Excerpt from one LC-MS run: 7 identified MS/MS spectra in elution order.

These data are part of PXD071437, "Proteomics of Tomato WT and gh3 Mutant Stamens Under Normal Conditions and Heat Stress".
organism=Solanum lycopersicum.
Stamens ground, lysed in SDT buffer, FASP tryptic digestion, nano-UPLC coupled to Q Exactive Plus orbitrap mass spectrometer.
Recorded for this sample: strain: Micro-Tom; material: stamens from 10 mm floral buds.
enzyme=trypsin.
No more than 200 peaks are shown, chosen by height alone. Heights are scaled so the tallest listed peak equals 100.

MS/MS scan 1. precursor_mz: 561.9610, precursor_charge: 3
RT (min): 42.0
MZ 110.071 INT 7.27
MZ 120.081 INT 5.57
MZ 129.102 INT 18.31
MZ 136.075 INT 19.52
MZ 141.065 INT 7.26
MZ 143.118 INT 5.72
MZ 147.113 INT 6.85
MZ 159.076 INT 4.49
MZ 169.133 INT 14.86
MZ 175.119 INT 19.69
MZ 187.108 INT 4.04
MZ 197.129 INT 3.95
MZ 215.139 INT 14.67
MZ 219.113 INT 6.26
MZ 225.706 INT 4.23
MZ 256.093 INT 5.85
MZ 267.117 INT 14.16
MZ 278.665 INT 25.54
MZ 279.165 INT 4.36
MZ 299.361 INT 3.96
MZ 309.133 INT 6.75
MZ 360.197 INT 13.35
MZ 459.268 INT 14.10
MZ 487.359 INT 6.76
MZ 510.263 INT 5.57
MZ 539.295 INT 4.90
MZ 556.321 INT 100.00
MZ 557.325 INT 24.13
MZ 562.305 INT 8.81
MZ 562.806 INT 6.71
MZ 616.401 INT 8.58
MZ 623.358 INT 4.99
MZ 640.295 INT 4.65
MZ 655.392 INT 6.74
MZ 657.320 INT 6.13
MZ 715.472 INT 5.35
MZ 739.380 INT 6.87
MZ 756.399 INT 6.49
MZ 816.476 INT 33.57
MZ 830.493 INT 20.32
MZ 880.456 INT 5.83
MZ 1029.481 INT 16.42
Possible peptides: {"KLEDNGVGTDVPVANR": "90%"}
Ion assignments:
141.065 internal GT-H2O
159.076 internal GT
169.133 internal VP-CO
175.119 y1
197.129 internal VP
278.665 y5^2
279.165 y5^2 isotope
360.197 y3
459.268 y4
539.295 y5-NH3
556.321 y5
557.325 y5 isotope
640.295 b6-NH3
655.392 y6
657.320 b6
756.399 b7
1029.481 b10

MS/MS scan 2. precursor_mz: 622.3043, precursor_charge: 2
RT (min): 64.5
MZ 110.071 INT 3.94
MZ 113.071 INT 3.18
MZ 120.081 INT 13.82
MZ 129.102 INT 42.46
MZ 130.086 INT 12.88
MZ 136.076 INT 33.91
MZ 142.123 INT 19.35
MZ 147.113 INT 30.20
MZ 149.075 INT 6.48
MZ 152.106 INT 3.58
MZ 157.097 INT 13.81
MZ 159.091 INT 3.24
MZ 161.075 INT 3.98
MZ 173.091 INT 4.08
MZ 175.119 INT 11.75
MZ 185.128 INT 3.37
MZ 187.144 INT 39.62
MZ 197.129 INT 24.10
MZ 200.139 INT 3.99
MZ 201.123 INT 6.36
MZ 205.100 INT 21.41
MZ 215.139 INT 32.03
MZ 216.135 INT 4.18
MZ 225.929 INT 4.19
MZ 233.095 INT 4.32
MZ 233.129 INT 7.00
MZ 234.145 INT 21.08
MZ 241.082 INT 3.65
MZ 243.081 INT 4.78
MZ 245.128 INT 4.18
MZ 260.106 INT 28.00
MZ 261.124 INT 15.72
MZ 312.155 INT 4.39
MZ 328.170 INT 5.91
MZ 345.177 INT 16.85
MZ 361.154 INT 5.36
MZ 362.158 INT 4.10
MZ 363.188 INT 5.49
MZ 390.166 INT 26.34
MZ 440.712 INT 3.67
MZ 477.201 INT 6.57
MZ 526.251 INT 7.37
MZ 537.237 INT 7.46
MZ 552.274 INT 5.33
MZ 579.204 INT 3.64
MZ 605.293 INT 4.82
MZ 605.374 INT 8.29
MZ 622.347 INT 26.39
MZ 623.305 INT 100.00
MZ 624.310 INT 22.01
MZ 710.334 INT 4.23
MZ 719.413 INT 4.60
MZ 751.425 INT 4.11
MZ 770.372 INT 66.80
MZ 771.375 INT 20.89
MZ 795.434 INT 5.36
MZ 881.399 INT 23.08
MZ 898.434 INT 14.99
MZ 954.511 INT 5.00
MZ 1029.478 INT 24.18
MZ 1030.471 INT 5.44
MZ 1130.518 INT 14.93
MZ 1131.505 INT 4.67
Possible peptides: {"ITMQFPYESK": "99%"}
Ion assignments:
120.081 imm. F
129.102 y1-H2O
130.086 y1-NH3
136.076 imm. Y
147.113 y1
187.144 a2
197.129 b2-H2O
205.100 internal TM-CO
215.139 b2
216.135 y2-H2O
233.095 internal TM
233.129 internal PY-CO
234.145 y2
245.128 internal FP
260.106 internal MQ
261.124 internal PY
312.155 y5^2
328.170 b3-H2O
345.177 y3-H2O
361.154 internal TMQ
363.188 y3
390.166 internal PYE
440.712 y7-H2O^2
477.201 internal PYES
526.251 y4
537.237 internal FPYE
605.293 y5-H2O
770.372 y6
771.375 y6 isotope
881.399 y7-NH3
898.434 y7
1029.478 y8
1130.518 y9

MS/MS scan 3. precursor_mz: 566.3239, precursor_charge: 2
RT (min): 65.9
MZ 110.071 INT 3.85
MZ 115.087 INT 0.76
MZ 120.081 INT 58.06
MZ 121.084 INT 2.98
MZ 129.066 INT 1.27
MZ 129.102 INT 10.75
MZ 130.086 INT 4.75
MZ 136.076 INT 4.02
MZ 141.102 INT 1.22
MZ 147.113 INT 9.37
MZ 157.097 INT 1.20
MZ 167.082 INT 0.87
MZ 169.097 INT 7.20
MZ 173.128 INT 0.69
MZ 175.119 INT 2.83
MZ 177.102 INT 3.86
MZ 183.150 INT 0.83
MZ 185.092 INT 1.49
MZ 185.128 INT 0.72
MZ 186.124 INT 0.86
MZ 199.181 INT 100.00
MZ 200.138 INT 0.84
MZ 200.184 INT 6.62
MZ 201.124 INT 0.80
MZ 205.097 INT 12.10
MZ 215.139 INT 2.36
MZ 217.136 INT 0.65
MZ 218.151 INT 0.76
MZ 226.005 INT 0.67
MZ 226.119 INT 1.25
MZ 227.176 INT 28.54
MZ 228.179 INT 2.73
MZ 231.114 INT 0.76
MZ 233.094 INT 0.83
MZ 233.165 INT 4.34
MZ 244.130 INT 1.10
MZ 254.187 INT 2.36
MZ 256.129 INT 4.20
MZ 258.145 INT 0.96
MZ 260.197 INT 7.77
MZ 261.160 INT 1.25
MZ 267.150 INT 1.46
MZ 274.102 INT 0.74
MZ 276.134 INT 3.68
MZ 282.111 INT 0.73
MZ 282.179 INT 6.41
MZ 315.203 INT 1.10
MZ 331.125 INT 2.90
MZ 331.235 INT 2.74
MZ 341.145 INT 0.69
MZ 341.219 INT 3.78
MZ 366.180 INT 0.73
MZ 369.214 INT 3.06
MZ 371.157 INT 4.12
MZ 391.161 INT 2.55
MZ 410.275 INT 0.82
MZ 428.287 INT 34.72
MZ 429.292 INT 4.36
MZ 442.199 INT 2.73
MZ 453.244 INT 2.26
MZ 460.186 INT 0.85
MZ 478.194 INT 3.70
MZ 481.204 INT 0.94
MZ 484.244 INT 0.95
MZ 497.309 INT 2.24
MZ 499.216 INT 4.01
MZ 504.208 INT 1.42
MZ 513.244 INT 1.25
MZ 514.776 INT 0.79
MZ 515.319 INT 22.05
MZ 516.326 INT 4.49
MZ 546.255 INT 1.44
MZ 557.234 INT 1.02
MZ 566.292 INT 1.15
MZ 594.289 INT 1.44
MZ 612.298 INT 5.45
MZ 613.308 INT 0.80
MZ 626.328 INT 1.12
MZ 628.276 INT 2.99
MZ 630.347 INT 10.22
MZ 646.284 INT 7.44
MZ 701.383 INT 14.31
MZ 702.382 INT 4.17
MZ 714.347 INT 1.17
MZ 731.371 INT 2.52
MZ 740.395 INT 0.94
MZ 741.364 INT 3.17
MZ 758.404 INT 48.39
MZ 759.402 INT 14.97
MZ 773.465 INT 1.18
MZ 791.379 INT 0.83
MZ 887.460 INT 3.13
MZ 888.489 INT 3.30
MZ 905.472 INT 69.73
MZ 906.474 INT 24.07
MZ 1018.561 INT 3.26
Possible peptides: {"LIFGADSPAIK": "99%"}
Ion assignments:
120.081 imm. F
121.084 imm. F isotope
129.066 internal GA
129.102 y1-H2O
130.086 y1-NH3
141.102 internal PA-CO
147.113 y1
157.097 internal SP-CO
167.082 internal SP-H2O
169.097 internal PA
177.102 internal FG-CO
185.092 internal SP
185.128 internal AI
199.181 a2
200.184 a2 isotope
205.097 internal FG
227.176 b2
228.179 b2 isotope
233.165 internal IF-CO
256.129 internal SPA
260.197 y2
261.160 internal IF
274.102 internal ADS
276.134 internal FGA
282.179 internal PAI
331.125 internal GADS
331.235 y3
369.214 internal SPAI
371.157 internal ADSP
391.161 internal FGAD
410.275 y4-H2O
428.287 y4
429.292 y4 isotope
453.244 y9^2
497.309 y5-H2O
515.319 y5
516.326 y5 isotope
630.347 y6
701.383 y7
702.382 y7 isotope
740.395 y8-H2O
758.404 y8
759.402 y8 isotope
887.460 y9-H2O
905.472 y9
906.474 y9 isotope
1018.561 y10

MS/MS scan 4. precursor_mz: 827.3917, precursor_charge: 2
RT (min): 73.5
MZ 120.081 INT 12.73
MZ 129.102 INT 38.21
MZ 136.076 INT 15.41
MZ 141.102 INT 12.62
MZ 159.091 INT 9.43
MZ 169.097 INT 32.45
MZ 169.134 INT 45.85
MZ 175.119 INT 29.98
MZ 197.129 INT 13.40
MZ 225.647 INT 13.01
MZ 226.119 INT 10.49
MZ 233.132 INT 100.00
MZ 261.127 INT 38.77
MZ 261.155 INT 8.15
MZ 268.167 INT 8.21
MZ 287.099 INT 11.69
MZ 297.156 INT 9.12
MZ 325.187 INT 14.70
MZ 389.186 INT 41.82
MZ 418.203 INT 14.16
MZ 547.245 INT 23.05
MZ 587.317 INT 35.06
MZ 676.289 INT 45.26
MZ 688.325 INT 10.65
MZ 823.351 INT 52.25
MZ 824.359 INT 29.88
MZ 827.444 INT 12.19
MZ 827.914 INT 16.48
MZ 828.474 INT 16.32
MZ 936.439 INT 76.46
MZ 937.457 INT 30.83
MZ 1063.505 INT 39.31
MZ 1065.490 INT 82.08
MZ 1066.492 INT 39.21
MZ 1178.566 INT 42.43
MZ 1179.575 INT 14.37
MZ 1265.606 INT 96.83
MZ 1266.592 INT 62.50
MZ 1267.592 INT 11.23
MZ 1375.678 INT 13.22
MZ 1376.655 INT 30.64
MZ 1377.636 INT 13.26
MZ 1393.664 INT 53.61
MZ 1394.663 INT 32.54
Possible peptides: {"M[+15.9949]LQSLELFEENER": "99%"}
Ion assignments:
120.081 imm. F
175.119 y1
197.129 b2-CH4SO
233.132 a2
261.127 b2
325.187 b3-CH4SO
389.186 b3
418.203 y3
547.245 y4
676.289 y5
688.325 y11-H2O^2
823.351 y6
824.359 y6 isotope
936.439 y7
1065.490 y8
1066.492 y8 isotope
1178.566 y9
1179.575 y9 isotope
1265.606 y10
1376.655 y11-NH3
1393.664 y11
1394.663 y11 isotope

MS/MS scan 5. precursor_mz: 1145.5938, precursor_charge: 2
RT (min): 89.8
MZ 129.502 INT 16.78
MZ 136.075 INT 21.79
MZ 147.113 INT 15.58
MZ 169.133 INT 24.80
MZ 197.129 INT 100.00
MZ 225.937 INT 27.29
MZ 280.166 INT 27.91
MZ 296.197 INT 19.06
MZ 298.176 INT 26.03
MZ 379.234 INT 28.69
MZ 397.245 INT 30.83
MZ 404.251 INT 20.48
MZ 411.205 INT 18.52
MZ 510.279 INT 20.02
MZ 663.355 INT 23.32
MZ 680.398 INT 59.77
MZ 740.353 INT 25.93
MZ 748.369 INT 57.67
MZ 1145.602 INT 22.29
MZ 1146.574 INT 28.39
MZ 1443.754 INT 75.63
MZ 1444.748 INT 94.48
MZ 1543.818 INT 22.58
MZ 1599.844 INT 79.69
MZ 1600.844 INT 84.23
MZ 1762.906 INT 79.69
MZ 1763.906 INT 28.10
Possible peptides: {"VPVTMYGVSGNYASALYISAVK": "90%"}
Ion assignments:
136.075 imm. Y
147.113 y1
169.133 a2
197.129 b2
280.166 internal PVT-H2O
296.197 b3
298.176 internal PVT
379.234 b4-H2O
397.245 b4
404.251 y4
510.279 b5-H2O
680.398 y6
748.369 b7
1145.602 p^2
1443.754 y14
1444.748 y14 isotope
1599.844 y16
1600.844 y16 isotope
1762.906 y17
1763.906 y17 isotope

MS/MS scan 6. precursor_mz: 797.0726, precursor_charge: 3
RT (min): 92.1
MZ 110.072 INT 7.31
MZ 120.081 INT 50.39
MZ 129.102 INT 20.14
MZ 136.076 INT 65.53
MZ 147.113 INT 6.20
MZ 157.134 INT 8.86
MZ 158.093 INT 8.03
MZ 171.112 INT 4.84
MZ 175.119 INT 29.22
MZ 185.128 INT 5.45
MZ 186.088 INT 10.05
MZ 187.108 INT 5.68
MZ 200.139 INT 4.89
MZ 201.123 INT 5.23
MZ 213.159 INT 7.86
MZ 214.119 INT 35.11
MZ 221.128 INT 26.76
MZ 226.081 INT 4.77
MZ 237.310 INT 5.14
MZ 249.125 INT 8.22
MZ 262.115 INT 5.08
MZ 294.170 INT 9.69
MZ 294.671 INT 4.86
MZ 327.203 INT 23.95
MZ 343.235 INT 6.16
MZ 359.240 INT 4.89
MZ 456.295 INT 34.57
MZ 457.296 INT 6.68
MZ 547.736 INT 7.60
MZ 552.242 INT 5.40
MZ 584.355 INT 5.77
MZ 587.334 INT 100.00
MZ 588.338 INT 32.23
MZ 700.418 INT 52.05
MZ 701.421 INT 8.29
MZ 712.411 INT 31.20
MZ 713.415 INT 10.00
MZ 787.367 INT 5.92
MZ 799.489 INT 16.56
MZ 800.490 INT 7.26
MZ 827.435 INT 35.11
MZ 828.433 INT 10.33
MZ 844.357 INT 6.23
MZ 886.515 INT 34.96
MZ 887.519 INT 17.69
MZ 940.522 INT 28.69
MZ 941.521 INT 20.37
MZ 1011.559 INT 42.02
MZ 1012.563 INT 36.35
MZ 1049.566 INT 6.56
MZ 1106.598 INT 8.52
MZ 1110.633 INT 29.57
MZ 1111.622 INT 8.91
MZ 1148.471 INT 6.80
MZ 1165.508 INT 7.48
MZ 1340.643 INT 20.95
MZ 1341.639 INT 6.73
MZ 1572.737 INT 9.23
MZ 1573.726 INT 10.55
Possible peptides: {"VNLIGEHIDYEGYSVLPMAIR": "90%"}
Ion assignments:
110.072 imm. H
136.076 imm. Y
157.134 internal AI-CO
158.093 y1-NH3
171.112 internal IG
175.119 y1
185.128 internal AI
187.108 internal SV
213.159 internal VL
214.119 b2
294.170 y5^2
294.671 y5^2 isotope
327.203 b3
359.240 y3
587.334 y5
588.338 y5 isotope
700.418 y6
701.421 y6 isotope
787.367 b14-NH3^2
799.489 y7
800.490 y7 isotope
886.515 y8
887.519 y8 isotope
1049.566 y9
1106.598 y10
1340.643 b12
1341.639 b12 isotope
1572.737 b14-H2O
1573.726 b14-NH3
Probable second peptide in the scan: NATNMTDQFAALVAIDQQPAIR, 3+, precursor 796.74. Ions: b2 186.088, y4 456.295, y5 584.355, y6 712.411, y7 827.435, y8 940.522, y9 1011.559, y10 1110.633

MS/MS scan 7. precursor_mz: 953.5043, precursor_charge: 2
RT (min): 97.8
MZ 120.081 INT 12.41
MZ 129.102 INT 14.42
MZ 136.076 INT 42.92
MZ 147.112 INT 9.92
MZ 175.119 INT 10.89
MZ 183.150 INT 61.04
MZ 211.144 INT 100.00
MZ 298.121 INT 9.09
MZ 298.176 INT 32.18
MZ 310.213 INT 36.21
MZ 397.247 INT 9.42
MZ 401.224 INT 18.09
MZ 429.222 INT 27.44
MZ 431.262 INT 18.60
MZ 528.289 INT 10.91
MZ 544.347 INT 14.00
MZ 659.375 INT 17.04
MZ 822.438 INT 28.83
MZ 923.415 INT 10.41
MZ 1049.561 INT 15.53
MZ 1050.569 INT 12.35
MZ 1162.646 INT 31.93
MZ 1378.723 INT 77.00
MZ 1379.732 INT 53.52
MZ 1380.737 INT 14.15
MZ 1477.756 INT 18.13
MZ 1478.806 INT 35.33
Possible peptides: {"MSPLVSELNLYDIANVK": "99%"}
Ion assignments:
129.102 y1-H2O
136.076 imm. Y
147.112 y1
183.150 internal PL-CO
211.144 internal PL
298.121 b3-H2O
298.176 internal SPL
310.213 internal PLV
397.247 internal SPLV
401.224 a4
429.222 b4
431.262 y4
528.289 b5
544.347 y5
659.375 y6
822.438 y7
1049.561 y9
1050.569 y9 isotope
1162.646 y10
1378.723 y12
1379.732 y12 isotope
1380.737 y12 2nd isotope